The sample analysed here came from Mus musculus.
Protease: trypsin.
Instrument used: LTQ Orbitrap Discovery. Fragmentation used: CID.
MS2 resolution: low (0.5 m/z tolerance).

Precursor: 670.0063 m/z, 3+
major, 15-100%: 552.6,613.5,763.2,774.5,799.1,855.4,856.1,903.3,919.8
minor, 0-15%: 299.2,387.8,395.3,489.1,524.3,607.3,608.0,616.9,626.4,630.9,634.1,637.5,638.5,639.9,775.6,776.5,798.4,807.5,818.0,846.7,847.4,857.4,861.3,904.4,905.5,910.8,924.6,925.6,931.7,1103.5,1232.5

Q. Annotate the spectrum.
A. 395.3 y3 | 524.3 y4 | 637.5 y5 | 774.5 y6 | 387.8 y6²⁺ | 903.3 y7 | 1103.5 y9 | 552.6 y9²⁺ | 1232.5 y10 | 616.9 y10²⁺ | 763.2 y12²⁺ | 855.4 y14²⁺ | 919.8 y15²⁺ | 613.5 y15³⁺ | 299.2 b2 | 807.5 b13²⁺ | 931.7 b15²⁺ | 846.7 y14-H2O²⁺ | 608.0 y10-H2O²⁺ or y15-NH3³⁺ | 798.4 y13²⁺ or b13-H2O²⁺ | 775.6 y6 13C | 904.4 y7 13C

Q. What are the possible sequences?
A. [Carbamidomethyl]-LKNAYEESLEHLETFK
Est. probability: 85%
Also possible: none found